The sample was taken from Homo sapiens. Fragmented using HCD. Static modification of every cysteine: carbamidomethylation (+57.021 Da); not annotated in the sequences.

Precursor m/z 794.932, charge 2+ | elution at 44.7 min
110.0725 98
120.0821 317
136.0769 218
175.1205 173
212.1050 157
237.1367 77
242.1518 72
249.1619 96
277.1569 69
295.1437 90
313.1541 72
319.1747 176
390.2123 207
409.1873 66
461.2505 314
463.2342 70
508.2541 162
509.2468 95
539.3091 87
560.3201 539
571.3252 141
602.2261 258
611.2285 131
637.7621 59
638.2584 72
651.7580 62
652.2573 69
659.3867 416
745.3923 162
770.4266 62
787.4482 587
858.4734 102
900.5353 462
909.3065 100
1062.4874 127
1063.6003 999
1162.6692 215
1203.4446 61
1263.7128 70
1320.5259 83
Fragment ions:
y1 +R 175.1205
y3 +GS 319.1747
y4 +A 390.2123
y5 +A 461.2505
y6 +V 560.3201
y7 +V 659.3867
y8 +Q 787.4482
y9 +L 900.5353
y10 +Y 1063.6003
y11 +V 1162.6692
y12 +T 1263.7128
b3 +GGP 212.1050
y8-NH3 770.4266
b5-H2O 409.1873
b6-H2O 508.2541
int(LQ) 242.1518
int(YL-CO) 249.1619
int(YL) 277.1569
int(PNT-H2O) 295.1437
int(PNT) 313.1541
Y immonium 136.0769
Candidate: GGPNTVYLQVVAAGSR - confident, 99%
PTMs: none | Molecular formula: C69H113N21O22 | Calculated mass: 1587.8369 Da | Bond coverage: 12 of 15 | Precursor neutral mass: 1587.849 Da | Residues whose order the peaks leave open: G1-P3, G14-S15